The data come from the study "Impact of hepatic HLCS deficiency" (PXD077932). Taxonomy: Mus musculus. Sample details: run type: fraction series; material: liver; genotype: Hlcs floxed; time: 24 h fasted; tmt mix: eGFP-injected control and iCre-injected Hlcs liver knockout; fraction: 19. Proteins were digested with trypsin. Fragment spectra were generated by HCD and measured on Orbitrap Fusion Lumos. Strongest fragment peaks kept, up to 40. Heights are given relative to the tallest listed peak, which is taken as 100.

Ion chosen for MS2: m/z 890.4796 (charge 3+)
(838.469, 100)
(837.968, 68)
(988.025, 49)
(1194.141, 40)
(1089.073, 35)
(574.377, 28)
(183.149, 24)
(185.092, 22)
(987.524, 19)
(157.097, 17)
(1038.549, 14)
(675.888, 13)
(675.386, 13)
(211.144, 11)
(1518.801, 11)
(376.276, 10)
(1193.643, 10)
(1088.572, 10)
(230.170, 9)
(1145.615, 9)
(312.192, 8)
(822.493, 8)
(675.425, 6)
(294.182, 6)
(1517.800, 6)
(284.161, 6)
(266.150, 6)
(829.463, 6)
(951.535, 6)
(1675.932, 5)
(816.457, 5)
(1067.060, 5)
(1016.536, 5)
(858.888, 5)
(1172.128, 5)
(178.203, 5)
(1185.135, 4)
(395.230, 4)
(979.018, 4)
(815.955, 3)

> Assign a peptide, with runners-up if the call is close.
#1 SPVPITTPSDPIDREIEFTPTK[TMT6plex]: 99%

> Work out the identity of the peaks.
376.276: y1 +K[TMT6plex]
574.377: y3 +PT
675.425: y4 +T
822.493: y5 +F
951.535: y6 +E
675.386: y9(2+) +REI
837.968: y12(2+) +PID
987.524: y15(2+) +PSD
1088.572: y17(2+) +TT
185.092: b2 +SP
284.161: b3 +V
829.463: y12-NH3(2+)
979.018: y15-NH3(2+)
1185.135: y19-NH3(2+)
266.150: b3-H2O
157.097: a2
294.182: int. PVP
312.192: int. PIT
230.170: tag ion
675.888: y9(2+)+i
838.469: y12(2+)+i

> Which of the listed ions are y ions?
y1, y3, y4, y5, y6, y9, y12, y15 and y17.

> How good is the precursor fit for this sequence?
The computed m/z is 890.4794; the error is therefore +0.3 ppm.